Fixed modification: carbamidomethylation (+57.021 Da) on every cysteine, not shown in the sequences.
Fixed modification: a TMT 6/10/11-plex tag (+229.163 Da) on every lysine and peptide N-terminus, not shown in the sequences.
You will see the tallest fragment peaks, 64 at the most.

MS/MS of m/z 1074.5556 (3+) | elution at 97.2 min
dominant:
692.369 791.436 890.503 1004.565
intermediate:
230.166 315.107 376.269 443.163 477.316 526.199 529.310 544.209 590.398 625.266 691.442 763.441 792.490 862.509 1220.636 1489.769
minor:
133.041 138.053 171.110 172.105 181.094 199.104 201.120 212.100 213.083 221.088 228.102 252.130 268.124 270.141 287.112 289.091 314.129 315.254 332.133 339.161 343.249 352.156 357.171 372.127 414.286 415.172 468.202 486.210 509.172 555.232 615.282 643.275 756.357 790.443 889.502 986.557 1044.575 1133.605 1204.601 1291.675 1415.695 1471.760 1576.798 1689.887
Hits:
#1 LADYVVPGCQTVLSPTASEPDTTLTK - confident, 99%
Theoretical neutral mass: 3220.6943 Da | Matched intensity: 86% | Source protein: HECT domain E3 ubiquitin protein ligase 4 (Hectd4, E9Q2E4) | Position in protein: 1903-1928 | Species: Mus musculus | Observed mass: 3220.645 Da | Stretches of unproven order: P7-G8, Q10-V12, P15-T16, P20-D21
Peak identities:
m/z 133.041: Imm-C(cam)
m/z 171.110: internal PT-CO
m/z 181.094: internal PT-H2O
m/z 199.104: internal PT
m/z 201.120: internal TV
m/z 213.083: internal PD
m/z 230.166: intact tag
m/z 252.130: internal PTA-H2O
m/z 270.141: internal PTA
m/z 289.091: internal CQ
m/z 314.129: internal SEP
m/z 315.107: internal PGC
m/z 315.254: a1
m/z 343.249: b1
m/z 357.171: internal SPTA
m/z 376.269: y1
m/z 414.286: b2
m/z 415.172: internal PDTT
m/z 443.163: internal PGCQ
m/z 477.316: y2
m/z 486.210: internal PTASE
m/z 529.310: b3
m/z 544.209: internal PGCQT
m/z 590.398: y3
m/z 643.275: internal PGCQTV
m/z 691.442: y4
m/z 692.369: b4
m/z 763.441: a5
m/z 791.436: b5
m/z 792.490: y5
m/z 862.509: a6
m/z 889.502: y6-H2O
m/z 890.503: b6
m/z 986.557: y7-H2O
m/z 1004.565: y7
m/z 1044.575: b8
m/z 1133.605: y8
m/z 1204.601: b9
m/z 1220.636: y9
m/z 1291.675: y10
m/z 1415.695: b11-H2O
m/z 1471.760: y12-H2O
m/z 1489.769: y12
m/z 1576.798: y13
m/z 1689.887: y14

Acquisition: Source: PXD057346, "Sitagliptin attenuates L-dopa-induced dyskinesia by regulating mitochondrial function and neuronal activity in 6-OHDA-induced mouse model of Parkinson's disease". Sample origin: Mus musculus. Sample details: run type: fraction series; material: striatum; mixed conditions: vehicle + L-dopa and sitagliptin + L-dopa; fraction: fraction 03. The protease here was trypsin. The instrument in this experiment was Orbitrap Exploris 240; ions were fragmented by HCD.